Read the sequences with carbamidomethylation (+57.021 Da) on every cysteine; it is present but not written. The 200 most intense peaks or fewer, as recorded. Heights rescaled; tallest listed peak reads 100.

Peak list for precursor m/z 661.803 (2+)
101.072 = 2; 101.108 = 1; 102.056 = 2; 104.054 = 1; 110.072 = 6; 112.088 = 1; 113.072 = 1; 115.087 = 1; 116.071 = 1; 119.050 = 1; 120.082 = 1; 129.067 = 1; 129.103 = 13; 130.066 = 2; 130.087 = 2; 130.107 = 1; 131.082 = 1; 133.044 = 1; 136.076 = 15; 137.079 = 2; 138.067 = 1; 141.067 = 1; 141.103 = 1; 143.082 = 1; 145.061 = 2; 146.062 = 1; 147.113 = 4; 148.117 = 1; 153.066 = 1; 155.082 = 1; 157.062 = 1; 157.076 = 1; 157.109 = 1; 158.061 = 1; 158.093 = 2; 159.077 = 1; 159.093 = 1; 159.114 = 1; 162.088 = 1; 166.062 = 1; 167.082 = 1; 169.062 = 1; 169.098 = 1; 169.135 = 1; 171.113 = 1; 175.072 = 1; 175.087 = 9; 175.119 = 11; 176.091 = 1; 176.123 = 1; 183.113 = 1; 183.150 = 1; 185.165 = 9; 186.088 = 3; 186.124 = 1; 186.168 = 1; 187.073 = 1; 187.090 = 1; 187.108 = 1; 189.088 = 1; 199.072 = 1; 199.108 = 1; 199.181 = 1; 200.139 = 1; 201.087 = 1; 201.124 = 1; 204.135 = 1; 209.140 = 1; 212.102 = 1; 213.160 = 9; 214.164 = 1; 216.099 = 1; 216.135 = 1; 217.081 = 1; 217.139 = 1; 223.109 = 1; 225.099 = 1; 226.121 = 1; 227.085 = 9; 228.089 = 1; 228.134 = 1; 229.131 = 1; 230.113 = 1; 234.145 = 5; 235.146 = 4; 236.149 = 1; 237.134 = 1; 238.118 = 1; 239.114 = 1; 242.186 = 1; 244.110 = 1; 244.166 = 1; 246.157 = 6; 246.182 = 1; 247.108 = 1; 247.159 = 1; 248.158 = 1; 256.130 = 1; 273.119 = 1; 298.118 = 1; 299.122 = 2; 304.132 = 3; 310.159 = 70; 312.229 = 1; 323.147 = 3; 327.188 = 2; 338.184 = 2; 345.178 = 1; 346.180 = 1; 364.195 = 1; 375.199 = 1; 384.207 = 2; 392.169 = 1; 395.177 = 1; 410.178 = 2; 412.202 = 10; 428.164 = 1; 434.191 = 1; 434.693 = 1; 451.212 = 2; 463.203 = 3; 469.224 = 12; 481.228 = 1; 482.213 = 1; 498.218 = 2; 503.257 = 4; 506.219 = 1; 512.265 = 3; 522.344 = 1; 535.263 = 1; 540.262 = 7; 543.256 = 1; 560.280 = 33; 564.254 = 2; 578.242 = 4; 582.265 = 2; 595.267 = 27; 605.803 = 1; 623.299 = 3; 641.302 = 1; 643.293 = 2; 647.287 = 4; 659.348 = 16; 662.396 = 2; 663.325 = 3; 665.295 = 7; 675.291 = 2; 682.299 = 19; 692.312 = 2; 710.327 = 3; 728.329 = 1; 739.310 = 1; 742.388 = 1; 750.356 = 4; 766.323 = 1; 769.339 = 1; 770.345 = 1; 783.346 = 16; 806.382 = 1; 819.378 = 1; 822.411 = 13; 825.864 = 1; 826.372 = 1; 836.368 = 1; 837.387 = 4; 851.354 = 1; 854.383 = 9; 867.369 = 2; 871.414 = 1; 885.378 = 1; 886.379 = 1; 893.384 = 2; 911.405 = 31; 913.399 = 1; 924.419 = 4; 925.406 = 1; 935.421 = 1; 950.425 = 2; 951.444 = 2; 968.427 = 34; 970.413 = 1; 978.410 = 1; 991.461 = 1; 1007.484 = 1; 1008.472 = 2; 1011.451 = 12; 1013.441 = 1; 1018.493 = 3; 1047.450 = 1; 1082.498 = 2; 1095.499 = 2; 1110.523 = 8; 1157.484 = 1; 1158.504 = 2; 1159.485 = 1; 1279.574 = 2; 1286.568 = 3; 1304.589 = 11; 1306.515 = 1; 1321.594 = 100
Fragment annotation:
- 175.119: y1+ +R
- 338.184: y2+ +Y
- 498.218: y3+ +C
- 595.267: y4+ +P
- 682.299: y5+ +S
- 783.346: y6+ +T
- 854.383: y7+ +A
- 911.405: y8+ +G
- 968.427: y9+ +G
- 412.202: b2+ +K[Biotin]G
- 469.224: b3+ +G
- 540.262: b4+ +A
- 157.109: y1-H2O+
- 158.093: y1-NH3+
- 578.242: y4-NH3+
- 766.323: y6-NH3+
- 836.368: y7-H2O+
- 950.425: y9-H2O+
- 395.177: b2-NH3+
- 451.212: b3-H2O+
- 623.299: b5-H2O+
- 710.327: b6-H2O+
- 327.188: a1+
- 384.207: a2+
- 512.265: a4+
- 186.088: internal GGA
- 212.102: internal GAT-H2O
- 230.113: internal GAT
- 112.088: immonium R-NH3
- 133.044: immonium C(cam)
- 136.076: immonium Y
- 137.079: immonium Y iso1
- 176.123: y1+ iso1
Putative IDs:
1. K[Biotin]GGATSPCYR, probability 90%
Modified residues: biotinylation on K1 | Theoretical neutral mass: 1321.5907 Da | Cleavages seen: 9 of 9 | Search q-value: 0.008 | Observed mass: 1321.591 Da

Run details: Species of origin: Trypanosoma brucei. Experimental condition: material: cells; time: bloodstream form. Proteolytic enzyme: trypsin. For these measurements the instrument was Q Exactive. The software merged each recognised isotope cluster into one peak at charge 1.